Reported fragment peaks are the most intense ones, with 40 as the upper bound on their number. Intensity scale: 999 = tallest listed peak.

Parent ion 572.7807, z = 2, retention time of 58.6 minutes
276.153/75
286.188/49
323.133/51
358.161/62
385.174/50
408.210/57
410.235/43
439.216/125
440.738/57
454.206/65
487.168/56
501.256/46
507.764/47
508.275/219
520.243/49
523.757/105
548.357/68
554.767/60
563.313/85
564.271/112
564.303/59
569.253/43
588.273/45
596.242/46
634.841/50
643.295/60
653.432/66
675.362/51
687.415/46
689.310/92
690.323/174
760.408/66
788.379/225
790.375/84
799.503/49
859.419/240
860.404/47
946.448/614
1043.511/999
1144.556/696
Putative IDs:
* TPSAVSYYEK (confidence 99%)
Formula: C52H77N11O18 | Calculated mass: 1143.5448 Da | Precursor error: +1.8 ppm | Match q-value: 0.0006 | From protein: DUF4292 domain-containing protein (SAMN05444388_101880, A0A1M5HJ96) | Protein's organism: Flavobacterium johnsoniae | Measured neutral mass: 1143.547 Da | Specificity: one end was not made by the enzyme | Order taken from the database: S6-Y7, E9-K10
Peak annotations:
276.15 → y2
439.22 → y3
564.27 → p-NH3++
689.31 → y5
788.38 → y6
859.42 → y7
946.45 → y8
1043.51 → y9

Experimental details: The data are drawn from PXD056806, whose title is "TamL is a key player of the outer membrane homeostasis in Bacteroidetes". The specimen is from Flavobacterium johnsoniae. Sample details: medium: CYE medium. Cleaved with trypsin. Measured on timsTOF Pro.